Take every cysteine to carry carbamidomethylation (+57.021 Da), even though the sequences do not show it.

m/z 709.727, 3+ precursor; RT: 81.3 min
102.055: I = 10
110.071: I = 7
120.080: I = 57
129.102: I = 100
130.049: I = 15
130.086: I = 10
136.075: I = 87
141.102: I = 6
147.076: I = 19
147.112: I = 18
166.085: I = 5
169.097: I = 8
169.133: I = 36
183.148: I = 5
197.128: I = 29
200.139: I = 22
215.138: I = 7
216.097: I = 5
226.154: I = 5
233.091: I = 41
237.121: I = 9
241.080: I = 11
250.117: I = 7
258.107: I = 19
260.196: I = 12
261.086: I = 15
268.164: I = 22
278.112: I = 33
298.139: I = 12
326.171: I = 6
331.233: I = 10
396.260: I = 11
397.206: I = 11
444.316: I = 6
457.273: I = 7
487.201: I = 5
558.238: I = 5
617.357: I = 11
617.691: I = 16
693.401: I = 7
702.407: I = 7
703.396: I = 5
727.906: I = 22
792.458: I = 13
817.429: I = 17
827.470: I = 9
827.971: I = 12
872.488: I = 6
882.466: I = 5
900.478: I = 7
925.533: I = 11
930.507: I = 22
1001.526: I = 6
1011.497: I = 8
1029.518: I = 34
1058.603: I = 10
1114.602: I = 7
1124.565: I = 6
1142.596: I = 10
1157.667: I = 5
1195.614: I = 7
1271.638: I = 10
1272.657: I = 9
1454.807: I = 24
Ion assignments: 147.112: y1 | 260.196: y2 | 331.233: y3 | 444.316: y4 | 702.407: y6 | 817.429: y7 | 930.507: y8 | 1058.603: y9 | 1157.667: y10 | 1454.807: y13 | 727.906: y13(2+) | 827.470: y15(2+) | 925.533: y17(2+) | 617.357: y17(3+) | 278.112: b2 | 129.102: y1-18 | 130.086: y1-17 | 261.086: b2-17 | 250.117: a2 | 268.164: PVA internal | 298.139: PAE internal | 396.260: PVAK internal | 397.206: PAEV internal | 487.201: IDEE internal | 102.055: E immonium | 136.075: Y immonium | 617.691: y17(3+) 13C | 827.971: y15(2+) 13C
Possible sequences:
1. YNPVAKPAEVKIDEELALK | 0.99
Mods: none
Formula: C97H159N23O30
Monoisotopic mass: 2126.1623 Da
Explained intensity: 54%
Cleavages seen: 12 of 18
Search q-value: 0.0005
Precursor neutral mass: 2126.159 Da
Cleavage: one end was not made by the enzyme
Residues whose order the peaks leave open: Y1-N2, P3-V4, A5-K6, P7-E9

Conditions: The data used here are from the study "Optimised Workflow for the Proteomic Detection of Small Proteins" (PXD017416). The sample material stems from Bacillus subtilis subsp. subtilis str. 168. Recorded for this sample: strain: 168 trp+; material: cells (intracellular proteins); extract: Lys-C digest; method: Q Exactive, HCD. Ion dissociation was performed by HCD.